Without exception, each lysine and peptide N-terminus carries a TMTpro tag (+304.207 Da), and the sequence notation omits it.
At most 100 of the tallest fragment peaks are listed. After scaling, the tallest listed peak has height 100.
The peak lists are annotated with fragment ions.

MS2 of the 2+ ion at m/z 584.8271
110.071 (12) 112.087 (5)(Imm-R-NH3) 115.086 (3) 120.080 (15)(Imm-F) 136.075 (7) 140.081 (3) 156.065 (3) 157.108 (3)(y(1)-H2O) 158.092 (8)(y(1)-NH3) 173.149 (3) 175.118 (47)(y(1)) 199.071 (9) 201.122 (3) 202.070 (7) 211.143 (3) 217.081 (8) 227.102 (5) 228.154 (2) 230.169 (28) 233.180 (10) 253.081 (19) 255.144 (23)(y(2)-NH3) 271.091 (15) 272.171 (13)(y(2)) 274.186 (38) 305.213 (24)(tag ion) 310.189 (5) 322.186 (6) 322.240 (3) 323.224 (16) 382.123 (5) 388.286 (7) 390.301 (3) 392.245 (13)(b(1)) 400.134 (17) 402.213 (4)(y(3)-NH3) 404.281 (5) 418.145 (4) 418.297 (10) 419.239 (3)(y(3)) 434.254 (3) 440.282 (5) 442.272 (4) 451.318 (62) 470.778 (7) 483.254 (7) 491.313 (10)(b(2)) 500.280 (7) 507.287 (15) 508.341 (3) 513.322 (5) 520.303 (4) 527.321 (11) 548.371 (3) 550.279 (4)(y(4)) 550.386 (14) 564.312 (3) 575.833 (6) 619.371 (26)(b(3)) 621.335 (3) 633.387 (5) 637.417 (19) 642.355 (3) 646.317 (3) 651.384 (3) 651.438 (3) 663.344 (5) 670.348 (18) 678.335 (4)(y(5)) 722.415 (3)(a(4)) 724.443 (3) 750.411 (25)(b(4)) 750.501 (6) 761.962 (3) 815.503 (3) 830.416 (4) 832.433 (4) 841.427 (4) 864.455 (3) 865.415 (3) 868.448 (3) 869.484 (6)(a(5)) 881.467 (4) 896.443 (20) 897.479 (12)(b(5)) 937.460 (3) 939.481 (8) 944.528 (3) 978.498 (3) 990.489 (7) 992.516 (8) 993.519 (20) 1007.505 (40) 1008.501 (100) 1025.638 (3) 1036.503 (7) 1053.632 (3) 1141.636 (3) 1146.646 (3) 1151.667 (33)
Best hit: SVQMFPR
Assignment confidence: very high
Chemical formula: C46[13C]7H86N12[15N]2O13S
Calculated monoisotopic mass: 1167.6395 Da
Error: +0.1 ppm
Share of listed intensity explained: 24%
Cleavages seen: 6 of 6
Protein: Beta-hexosaminidase subunit beta (Hexb, P20060)
Location: 41-47
Taxon: Mus musculus
Measured neutral mass: 1167.640 Da
Order taken from the database: none

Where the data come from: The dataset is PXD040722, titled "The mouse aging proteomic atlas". Organism: Mus musculus. Recorded for this sample: strain: C57BL/6J; genotype: wild type; mixed in run: ages 6, 15, 24 and 30 months. The sample was digested using trypsin. Source instrument: Orbitrap Fusion Lumos.